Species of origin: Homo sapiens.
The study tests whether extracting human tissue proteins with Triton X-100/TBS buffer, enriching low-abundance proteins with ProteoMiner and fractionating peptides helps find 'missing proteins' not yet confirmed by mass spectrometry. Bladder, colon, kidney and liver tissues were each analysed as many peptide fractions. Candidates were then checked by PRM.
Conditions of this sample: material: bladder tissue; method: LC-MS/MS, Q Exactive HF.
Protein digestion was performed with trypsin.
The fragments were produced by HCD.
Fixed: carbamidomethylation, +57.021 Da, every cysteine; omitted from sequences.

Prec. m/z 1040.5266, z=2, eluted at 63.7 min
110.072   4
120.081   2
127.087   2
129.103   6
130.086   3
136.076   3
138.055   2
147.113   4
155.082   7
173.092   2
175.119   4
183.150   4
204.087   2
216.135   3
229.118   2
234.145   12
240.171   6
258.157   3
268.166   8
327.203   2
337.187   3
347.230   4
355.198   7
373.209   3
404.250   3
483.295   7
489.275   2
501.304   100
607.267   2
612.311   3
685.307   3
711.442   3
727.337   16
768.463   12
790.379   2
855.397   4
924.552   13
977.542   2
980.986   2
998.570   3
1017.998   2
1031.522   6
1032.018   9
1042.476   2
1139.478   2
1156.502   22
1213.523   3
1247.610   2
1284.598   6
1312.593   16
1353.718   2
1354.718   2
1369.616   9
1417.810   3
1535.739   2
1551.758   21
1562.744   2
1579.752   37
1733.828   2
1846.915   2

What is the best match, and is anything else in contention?
RTPQEDQWDGVGPIPGLSK
Confidence in the match: secure, 99%

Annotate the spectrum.
int GP-CO	127.087
y1-H2O+	129.103
y1-NH3+	130.086
y1+	147.113
int GP	155.082
y2-H2O+	216.135
y2+	234.145
b2+	258.157
int GPI	268.166
y3+	347.230
int PGLS	355.198
y4+	404.250
y5-H2O+	483.295
y5+	501.304
b10++	607.267
b5+	612.311
b12++	685.307
y7+	711.442
b6+	727.337
y8+	768.463
b14++	790.379
b7+	855.397
y10+	924.552
precursor-H2O++	1031.522
precursor-NH3++	1032.018
b9-NH3+	1139.478
b9+	1156.502
b10+	1213.523
a11+	1284.598
b11+	1312.593
y13+	1353.718
y13+ M+1	1354.718
b12+	1369.616
a14+	1551.758
b14+	1579.752
b16+	1733.828
b17+	1846.915

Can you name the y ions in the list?
y1, y2, y3, y4, y5, y7, y8, y10 and y13.

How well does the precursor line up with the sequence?
A theoretical m/z of 1040.5265 puts the error at +0.1 ppm.